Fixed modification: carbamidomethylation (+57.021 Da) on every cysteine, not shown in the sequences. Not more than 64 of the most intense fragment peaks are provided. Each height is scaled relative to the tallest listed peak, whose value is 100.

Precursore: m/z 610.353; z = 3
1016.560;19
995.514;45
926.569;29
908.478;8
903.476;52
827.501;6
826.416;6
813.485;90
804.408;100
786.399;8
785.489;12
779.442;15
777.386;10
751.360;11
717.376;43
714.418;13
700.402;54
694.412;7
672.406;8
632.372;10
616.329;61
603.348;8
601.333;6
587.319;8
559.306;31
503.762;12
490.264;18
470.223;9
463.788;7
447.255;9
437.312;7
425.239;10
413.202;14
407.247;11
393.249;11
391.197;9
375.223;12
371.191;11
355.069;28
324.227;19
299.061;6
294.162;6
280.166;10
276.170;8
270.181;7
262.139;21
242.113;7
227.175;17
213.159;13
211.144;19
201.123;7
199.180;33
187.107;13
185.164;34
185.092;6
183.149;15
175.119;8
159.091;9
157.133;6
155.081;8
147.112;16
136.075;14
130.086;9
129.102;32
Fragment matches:
| m/z | ion |
|---|---|
| 147.112 | y1 |
| 262.139 | y2 |
| 375.223 | y3 |
| 559.306 | y5 |
| 616.329 | y6 |
| 717.376 | y7 |
| 804.408 | y8 |
| 903.476 | y9 |
| 1016.560 | y10 |
| 276.170 | b2 |
| 391.197 | b3 |
| 490.264 | b4 |
| 587.319 | b5 |
| 294.162 | b5²⁺ |
| 700.402 | b6 |
| 813.485 | b7 |
| 407.247 | b7²⁺ |
| 926.569 | b8 |
| 463.788 | b8²⁺ |
| 129.102 | y1-H2O |
| 130.086 | y1-NH3 |
| 786.399 | y8-H2O |
| 672.406 | a6 |
| 785.489 | a7 |
| 155.081 | int. GP |
| 183.149 | int. PI-CO |
| 185.092 | int. PS |
| 185.164 | int. IV-CO |
| 187.107 | int. VS |
| 199.180 | int. II-CO |
| 201.123 | int. SL |
| 211.144 | int. PI |
| 213.159 | int. IV |
| 227.175 | int. II |
| 242.113 | int. GPS |
| 324.227 | int. PII |
| 413.202 | int. PSLD |
| 425.239 | int. DVPI |
| 437.312 | int. PIII |
First choice: FKDVPIIIVSTGPSLDK [99%]
Modifications: none; Backbone bonds with an ion: 14 of 16; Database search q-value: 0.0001; Protein: 6-hydroxymethylpterin diphosphokinase MptE-like domain-containing protein (Cthe_2233, A3DHK6); Organism: Acetivibrio thermocellus; Order not shown by the fragments: F1-K2, P13-S14

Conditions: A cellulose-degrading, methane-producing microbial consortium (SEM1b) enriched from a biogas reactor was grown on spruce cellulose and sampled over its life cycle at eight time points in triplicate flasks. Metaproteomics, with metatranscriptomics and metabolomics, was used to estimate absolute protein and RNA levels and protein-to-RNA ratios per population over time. The sample: organism: SEM1b microbial consortium (Ruminiclostridium thermocellum, Coprothermobacter proteolyticus, Methanothermobacter thermautotrophicus and others); material: cells from culture; medium: spruce cellulose medium; time: 18 h. enzyme=trypsin. MS/MS on Q Exactive, fragmentation by HCD.